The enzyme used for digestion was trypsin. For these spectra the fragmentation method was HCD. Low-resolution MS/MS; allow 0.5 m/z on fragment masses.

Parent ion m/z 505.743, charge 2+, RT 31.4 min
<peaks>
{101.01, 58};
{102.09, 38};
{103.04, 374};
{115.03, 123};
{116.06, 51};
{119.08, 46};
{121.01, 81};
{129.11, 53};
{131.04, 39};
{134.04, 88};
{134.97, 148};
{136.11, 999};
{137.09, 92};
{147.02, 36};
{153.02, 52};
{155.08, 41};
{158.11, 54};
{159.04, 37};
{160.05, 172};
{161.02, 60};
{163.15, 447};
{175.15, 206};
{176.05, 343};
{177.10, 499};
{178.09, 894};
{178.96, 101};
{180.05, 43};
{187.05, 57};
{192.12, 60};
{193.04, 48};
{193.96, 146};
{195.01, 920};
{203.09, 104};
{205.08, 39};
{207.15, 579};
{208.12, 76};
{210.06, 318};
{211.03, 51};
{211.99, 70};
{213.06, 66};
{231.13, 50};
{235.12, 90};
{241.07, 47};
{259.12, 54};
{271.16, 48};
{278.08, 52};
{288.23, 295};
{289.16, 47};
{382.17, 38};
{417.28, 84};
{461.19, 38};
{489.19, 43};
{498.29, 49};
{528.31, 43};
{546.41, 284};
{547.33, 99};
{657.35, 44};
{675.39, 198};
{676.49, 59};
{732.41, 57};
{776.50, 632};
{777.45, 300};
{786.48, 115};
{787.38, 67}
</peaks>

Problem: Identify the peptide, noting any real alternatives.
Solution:
1. AYTEEELR (99%)

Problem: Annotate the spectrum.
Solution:
- Imm-Y, 136.11
- y1-NH3, 158.11
- y1, 175.15
- a2, 207.15
- b2, 235.12
- y2-NH3, 271.16
- y2, 288.23
- y3, 417.28
- y4-H2O, 528.31
- y4, 546.41
- y4 iso1, 547.33
- y5-H2O, 657.35
- y5, 675.39
- y5 iso1, 676.49
- y6, 776.50
- y6 iso1, 777.45

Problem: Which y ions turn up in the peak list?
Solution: y1, y2, y3, y4, y5 and y6.

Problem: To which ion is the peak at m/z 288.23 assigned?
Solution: The signal at m/z 288.23 corresponds to y2, namely the last 2 residues (LR), charge 1+.